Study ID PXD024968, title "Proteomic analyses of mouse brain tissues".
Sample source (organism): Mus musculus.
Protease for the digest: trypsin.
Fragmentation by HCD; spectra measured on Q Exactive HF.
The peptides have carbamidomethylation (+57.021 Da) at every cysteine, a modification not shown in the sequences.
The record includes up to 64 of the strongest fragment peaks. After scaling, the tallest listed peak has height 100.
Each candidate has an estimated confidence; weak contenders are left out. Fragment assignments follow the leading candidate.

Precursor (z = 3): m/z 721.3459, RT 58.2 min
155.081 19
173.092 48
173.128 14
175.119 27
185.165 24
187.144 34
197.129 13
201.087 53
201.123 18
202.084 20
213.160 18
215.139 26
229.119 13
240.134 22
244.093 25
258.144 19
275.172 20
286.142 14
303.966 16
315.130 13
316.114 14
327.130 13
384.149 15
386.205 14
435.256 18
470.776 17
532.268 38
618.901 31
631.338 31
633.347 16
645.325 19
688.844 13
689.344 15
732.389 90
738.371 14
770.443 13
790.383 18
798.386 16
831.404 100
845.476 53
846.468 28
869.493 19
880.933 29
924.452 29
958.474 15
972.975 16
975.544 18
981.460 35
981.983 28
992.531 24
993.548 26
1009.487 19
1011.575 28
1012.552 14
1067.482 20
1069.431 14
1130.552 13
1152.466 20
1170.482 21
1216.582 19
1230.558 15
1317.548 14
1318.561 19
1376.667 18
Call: unassigned
Precursor neutral mass: 2161.016 Da